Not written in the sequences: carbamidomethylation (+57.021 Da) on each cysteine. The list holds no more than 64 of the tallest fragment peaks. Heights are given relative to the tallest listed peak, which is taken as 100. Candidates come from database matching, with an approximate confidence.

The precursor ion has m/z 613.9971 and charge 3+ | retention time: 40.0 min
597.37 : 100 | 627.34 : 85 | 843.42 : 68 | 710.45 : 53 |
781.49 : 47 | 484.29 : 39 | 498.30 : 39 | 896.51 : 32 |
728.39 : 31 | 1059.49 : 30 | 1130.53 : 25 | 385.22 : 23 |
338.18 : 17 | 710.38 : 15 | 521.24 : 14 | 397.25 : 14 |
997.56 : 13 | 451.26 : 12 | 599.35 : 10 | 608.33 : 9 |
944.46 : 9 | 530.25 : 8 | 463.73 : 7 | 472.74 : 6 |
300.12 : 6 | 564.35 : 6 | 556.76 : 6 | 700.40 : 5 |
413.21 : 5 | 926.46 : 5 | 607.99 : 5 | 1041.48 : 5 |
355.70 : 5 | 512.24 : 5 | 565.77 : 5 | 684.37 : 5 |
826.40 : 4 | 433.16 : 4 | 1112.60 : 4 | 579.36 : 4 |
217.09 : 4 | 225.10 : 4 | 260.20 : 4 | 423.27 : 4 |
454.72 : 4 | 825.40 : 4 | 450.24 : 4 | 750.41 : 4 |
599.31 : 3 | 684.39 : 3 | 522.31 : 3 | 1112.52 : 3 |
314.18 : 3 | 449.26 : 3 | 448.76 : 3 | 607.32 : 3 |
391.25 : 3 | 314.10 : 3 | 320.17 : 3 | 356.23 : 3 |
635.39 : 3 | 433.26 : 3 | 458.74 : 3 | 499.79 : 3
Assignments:
y2 260.20
y3 397.25
y4 484.29
y5 597.37
y6 710.45
y7 781.49
y7(2+) 391.25
y8 896.51
y8(2+) 448.76
y9 997.56
y10 1112.60
y11(2+) 607.32
b3 385.22
b4 498.30
b5 627.34
b6 728.39
b7 843.42
b8 944.46
b8(2+) 472.74
b9 1059.49
b9(2+) 530.25
b10 1130.53
b10(2+) 565.77
y5-H2O 579.36
b6-H2O 710.38
b6-H2O(2+) 355.70
b7-H2O 825.40
b7-H2O(2+) 413.21
b8-H2O 926.46
b8-H2O(2+) 463.73
b9-H2O 1041.48
b9-H2O(2+) 521.24
b10-H2O 1112.52
b10-H2O(2+) 556.76
a5 599.35
a6 700.40
precursor-H2O(3+) 607.99
int(LSH-H2O) 320.17
int(LSH) 338.18
int(TDTD) 433.16
int(ILSH) 451.26
precursor-H2O(3+) 13C 608.33
Proposed peptide: RIDLETDTDAILSHLK
P(correct): 0.99
Molecular formula: C79H134N22O28; Monoisotopic mass: 1838.9738 Da; Precursor mass error: -2.3 ppm; Explained intensity: 91%; Cleavages seen: 12 of 15; Observed mass: 1838.969 Da

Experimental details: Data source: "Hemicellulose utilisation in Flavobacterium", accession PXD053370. The sample is from Flavobacterium sp. F52. Conditions of this sample: strain: DSM2064 (UW101); material: whole cells; medium: minimal A medium with glucose. The protease here was trypsin. Instrument used: Orbitrap Fusion.